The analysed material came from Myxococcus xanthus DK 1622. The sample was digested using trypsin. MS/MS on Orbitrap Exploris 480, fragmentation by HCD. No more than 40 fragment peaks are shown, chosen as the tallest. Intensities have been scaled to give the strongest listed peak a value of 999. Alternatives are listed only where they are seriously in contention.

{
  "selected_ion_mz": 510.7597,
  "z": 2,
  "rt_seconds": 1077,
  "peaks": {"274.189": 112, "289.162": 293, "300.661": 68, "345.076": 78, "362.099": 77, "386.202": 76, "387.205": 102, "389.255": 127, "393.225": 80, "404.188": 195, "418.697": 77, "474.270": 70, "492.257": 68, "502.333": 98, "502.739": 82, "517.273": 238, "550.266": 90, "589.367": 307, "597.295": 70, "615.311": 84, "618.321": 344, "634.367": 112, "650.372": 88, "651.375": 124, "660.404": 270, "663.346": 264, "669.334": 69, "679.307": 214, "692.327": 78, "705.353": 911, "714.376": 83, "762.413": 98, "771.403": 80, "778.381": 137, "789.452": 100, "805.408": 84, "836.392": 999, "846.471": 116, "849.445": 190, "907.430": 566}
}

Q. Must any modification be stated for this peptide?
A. No modification to report.

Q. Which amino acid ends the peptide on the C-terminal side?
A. It is arginine (R).

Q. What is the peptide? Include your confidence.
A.
1. IAMSTLDGGR, probability 99%

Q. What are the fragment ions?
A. {"y3": 289.162, "y6-H2O++": 300.661, "y4": 404.188, "y8++": 418.697, "y5": 517.273, "y6": 618.321, "y7": 705.353, "y8": 836.392, "y9": 907.430}

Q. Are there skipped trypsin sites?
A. None.

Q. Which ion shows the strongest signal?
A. Peak m/z 836.392 -> y8: the last 8 residues (MSTLDGGR), charge 1+.

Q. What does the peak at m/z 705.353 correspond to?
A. m/z 705.353 = y7; the last 7 residues (STLDGGR), charge 1+.